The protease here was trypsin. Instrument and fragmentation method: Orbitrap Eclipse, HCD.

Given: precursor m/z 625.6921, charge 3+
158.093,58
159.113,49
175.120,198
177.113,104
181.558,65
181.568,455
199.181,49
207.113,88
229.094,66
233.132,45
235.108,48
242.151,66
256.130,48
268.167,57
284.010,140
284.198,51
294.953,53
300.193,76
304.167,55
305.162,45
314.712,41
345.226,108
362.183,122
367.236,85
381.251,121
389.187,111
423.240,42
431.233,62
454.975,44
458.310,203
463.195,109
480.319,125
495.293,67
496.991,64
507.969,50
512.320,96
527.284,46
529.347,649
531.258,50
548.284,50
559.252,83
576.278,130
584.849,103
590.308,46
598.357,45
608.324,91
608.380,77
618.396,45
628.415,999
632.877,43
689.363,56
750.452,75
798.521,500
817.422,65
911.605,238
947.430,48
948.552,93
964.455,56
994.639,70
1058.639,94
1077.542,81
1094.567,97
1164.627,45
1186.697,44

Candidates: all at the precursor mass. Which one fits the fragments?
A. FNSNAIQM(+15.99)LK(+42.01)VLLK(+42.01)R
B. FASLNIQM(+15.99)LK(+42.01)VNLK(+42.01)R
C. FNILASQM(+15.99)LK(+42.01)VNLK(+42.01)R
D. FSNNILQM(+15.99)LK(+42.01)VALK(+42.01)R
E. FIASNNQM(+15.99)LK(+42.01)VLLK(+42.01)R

Choice D, FSNNILQM(+15.99)LK(+42.01)VALK(+42.01)R. For the b and y ions, the match counts are 4 for A, 3 for B, 3 for C, 17 for D and 3 for E.

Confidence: probable, 90%
Fragment ions: y1-NH3+ = 158.093 | y1+ = 175.120 | a2+ = 207.113 | internal NN = 229.094 | b2+ = 235.108 | internal LQ = 242.151 | internal LK(+42.01) = 284.198 | y5++ = 314.712 | y2+ = 345.226 | internal LQM(+15.99) = 389.187 | internal M(+15.99)LK(+42.01) = 431.233 | y3+ = 458.310 | b4+ = 463.195 | y4-NH3+ = 512.320 | y4+ = 529.347 | a5+ = 548.284 | b5-NH3+ = 559.252 | b5+ = 576.278 | y5+ = 628.415 | b6+ = 689.363 | y6+ = 798.521 | b7+ = 817.422 | y7+ = 911.605 | b8-NH3+ = 947.430 | b8+ = 964.455 | y8-CH4SO+ = 994.639 | y8+ = 1058.639 | b9+ = 1077.542 | y9+ = 1186.697